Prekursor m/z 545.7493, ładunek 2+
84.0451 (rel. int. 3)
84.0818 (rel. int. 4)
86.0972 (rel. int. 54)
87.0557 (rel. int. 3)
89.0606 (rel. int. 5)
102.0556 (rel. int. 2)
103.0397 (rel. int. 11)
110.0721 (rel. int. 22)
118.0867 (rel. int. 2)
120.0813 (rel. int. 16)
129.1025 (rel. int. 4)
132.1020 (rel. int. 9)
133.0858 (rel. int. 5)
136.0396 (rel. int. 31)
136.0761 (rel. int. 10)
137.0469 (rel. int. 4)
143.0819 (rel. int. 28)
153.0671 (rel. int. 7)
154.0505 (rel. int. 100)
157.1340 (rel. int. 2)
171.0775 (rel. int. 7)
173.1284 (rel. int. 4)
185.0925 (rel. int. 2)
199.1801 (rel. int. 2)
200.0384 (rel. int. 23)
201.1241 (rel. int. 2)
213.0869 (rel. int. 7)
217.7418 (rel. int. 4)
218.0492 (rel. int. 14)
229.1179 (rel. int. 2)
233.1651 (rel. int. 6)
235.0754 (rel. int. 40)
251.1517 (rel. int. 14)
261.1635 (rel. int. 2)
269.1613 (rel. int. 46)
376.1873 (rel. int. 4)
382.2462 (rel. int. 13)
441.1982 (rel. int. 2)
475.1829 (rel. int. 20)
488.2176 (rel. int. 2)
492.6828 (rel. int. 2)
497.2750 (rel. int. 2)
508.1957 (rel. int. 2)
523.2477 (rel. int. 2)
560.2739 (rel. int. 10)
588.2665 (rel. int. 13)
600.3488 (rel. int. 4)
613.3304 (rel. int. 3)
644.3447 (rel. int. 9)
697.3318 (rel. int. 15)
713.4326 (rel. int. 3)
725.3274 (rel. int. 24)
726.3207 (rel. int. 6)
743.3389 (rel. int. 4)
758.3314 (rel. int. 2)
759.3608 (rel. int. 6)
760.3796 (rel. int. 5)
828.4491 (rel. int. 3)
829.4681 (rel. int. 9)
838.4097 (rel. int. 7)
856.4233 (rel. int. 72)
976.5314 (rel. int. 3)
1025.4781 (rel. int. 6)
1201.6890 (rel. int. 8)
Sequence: SM(+15.99)PDFDLHL (confident)
PTMs: oxidation on M2
Elemental formula: C48H71N11O16S
Error: +3.6 ppm
Share of listed intensity explained: 50%
Cleavages seen: 7 of 8
Species: Homo sapiens
Residues the ladder does not order: S1-M2
Annotated peaks: 86.0972 is Imm-L/I | 110.0721 is Imm-H | 120.0813 is Imm-F | 132.1020 is y(1) | 171.0775 is b(2)-CH4SO | 235.0754 is b(2) | 251.1517 is y(2)-H2O | 269.1613 is y(2) | 376.1873 is internal FDL | 382.2462 is y(3) | 475.1829 is internal PDFD | 497.2750 is y(4) | 588.2665 is internal PDFDL | 644.3447 is y(5) | 725.3274 is internal PDFDLH | 759.3608 is y(6) | 838.4097 is y(7)-H2O | 856.4233 is y(7)

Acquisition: The sample was prepared from Homo sapiens. Sample details: extract: MHC class I immunoprecipitated peptides. The spectra come from peptides that were not subjected to protease digestion. Acquisition was done on orbitrap.